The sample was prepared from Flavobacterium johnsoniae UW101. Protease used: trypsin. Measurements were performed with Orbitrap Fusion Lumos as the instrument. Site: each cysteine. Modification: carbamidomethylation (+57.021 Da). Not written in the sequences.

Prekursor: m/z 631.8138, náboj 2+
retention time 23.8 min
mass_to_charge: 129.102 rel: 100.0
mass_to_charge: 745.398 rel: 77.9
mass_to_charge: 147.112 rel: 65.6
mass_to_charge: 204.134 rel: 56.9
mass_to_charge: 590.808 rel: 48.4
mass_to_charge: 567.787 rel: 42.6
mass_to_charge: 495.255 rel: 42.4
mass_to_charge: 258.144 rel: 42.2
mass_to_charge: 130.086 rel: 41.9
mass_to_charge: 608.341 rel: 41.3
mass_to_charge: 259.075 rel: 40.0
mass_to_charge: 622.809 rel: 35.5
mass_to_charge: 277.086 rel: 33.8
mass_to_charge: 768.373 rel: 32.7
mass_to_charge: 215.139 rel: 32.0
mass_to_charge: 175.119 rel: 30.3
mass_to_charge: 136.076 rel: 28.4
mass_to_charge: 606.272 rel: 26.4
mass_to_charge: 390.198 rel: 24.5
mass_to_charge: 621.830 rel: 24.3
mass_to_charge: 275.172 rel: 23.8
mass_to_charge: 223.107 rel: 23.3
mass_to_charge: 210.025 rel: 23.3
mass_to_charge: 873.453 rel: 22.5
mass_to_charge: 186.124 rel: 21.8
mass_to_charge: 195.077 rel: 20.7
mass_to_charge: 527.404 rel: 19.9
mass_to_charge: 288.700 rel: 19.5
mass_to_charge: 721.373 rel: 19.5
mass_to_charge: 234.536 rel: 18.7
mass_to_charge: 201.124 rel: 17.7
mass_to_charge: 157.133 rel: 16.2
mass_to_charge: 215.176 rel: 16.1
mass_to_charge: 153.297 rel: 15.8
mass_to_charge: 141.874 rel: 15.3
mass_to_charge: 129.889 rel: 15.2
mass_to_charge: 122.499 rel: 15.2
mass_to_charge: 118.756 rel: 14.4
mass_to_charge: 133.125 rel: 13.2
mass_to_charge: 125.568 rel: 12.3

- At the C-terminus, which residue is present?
  The residue is lysine (K).

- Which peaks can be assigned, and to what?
  - 147.11: y1+
- 204.13: y2+
- 495.26: y4+
- 608.34: y5+
- 745.40: y6+
- 873.45: y7+
- 277.09: b2+
- 768.37: b6+
- 129.10: y1-H2O+
- 130.09: y1-NH3+
- 186.12: y2-H2O+
- 259.08: b2-H2O+
- 622.81: p-H2O++
- 136.08: imm Y

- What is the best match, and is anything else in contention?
  EM(+15.99)IQHIYQGK
Estimated confidence: 0.99

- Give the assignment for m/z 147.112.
  Ion: y1+. m/z: 147.112. Corresponds to the last residue (K), charge 1+.

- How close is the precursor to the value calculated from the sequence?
  That is an error of +0.4 ppm, since the calculated m/z is 631.8135.

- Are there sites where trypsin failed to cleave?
  None present.